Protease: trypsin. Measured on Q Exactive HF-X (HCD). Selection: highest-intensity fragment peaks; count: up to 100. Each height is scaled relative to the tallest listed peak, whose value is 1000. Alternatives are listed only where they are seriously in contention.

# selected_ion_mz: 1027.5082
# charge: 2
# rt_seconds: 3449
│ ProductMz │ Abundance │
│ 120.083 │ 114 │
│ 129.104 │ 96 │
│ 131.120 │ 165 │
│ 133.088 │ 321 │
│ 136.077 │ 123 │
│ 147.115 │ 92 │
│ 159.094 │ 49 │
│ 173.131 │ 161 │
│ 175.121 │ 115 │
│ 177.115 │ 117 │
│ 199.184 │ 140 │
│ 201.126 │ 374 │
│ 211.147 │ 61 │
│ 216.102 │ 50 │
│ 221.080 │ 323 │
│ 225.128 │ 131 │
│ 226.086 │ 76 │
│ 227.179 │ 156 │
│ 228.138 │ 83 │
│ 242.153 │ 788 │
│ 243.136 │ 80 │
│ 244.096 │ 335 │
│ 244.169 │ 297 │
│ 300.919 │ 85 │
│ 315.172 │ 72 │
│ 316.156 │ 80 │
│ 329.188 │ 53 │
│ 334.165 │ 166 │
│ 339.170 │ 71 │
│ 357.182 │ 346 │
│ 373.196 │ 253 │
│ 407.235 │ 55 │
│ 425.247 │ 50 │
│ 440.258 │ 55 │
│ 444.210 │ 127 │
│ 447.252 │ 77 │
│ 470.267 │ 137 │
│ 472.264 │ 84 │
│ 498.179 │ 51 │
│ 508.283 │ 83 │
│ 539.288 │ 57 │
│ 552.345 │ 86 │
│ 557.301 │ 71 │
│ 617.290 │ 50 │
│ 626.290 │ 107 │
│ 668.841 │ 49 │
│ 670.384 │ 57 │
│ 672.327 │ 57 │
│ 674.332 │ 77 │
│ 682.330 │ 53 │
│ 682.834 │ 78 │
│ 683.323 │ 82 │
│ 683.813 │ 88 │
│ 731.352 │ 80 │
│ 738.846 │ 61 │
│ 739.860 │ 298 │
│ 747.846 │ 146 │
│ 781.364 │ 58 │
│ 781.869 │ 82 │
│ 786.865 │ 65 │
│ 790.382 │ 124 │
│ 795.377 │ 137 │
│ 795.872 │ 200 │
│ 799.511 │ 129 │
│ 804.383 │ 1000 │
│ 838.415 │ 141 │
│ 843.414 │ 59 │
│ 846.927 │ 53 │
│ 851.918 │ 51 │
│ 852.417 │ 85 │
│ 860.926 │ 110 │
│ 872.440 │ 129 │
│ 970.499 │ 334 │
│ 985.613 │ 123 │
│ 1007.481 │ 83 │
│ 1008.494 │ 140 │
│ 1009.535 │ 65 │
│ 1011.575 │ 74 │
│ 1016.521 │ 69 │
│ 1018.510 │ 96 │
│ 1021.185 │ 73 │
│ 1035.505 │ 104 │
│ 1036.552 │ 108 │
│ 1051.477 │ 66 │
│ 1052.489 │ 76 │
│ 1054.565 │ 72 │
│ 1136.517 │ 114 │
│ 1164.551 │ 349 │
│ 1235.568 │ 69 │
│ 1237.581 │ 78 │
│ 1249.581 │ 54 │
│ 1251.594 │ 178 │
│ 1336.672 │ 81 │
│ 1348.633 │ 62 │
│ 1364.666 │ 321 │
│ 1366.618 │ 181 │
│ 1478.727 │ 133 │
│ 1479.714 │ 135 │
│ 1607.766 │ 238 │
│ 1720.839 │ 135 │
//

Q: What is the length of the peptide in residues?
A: Its length is 17 residues.

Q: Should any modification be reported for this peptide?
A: No modifications to list.

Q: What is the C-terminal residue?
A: Aspartate, i.e. D.

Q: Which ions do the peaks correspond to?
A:
221.08	y2
334.17	y3
447.25	y4
242.15	b2
373.20	b3
472.26	b4
872.44	b7
1035.51	b8
1164.55	b9
1251.59	b10
626.29	b10^2+
1364.67	b11
682.83	b11^2+
1478.73	b12
739.86	b12^2+
1607.77	b13
804.38	b13^2+
1720.84	b14
860.93	b14^2+
316.16	y3-H2O
672.33	y6-H2O
225.13	b2-NH3
617.29	b10-H2O^2+
674.33	b11-NH3^2+
731.35	b12-NH3^2+
795.38	b13-H2O^2+
795.87	b13-NH3^2+
851.92	b14-H2O^2+
852.42	b14-NH3^2+
1336.67	a11
173.13	internal SL-CO
199.18	internal LL-CO
201.13	internal SL
216.10	internal NE-CO
226.09	internal NE-H2O
227.18	internal LL
228.14	internal LN
243.14	internal EL
244.10	internal NE
315.17	internal SLN
339.17	internal LNE-H2O
357.18	internal LNE
470.27	internal LNEL
136.08	imm. Y

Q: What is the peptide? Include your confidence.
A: LQMVEDRYESLNELLSD, probability 99%

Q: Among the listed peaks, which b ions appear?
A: b2, b3, b4, b7, b8, b9, b10, b11, b12, b13 and b14.